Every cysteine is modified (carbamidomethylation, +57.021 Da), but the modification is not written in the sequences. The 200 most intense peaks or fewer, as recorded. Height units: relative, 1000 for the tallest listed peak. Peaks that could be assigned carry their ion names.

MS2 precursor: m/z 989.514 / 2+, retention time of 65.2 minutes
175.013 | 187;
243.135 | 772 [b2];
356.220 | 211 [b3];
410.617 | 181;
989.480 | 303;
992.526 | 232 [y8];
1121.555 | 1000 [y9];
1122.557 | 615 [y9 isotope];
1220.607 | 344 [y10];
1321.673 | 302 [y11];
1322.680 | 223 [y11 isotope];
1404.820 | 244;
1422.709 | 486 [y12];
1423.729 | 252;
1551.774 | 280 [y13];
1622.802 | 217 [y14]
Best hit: IELAETTVETENFLVNR, 0.99
Modifications: none
Chemical formula: C86H140N22O31
Explained intensity: 80%
Cleavages seen: 8 of 16
Protein match: 4-hydroxy-3-methylbut-2-enyl diphosphate reductase (ispH, Q57EP6)
Location: 299-315

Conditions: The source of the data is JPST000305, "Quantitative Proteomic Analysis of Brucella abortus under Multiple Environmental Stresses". The origin of the sample is Brucella abortus. Sample conditions: strain: 104-M; material: cells. Enzyme used for proteolysis: trypsin. Which instrument? Q Exactive.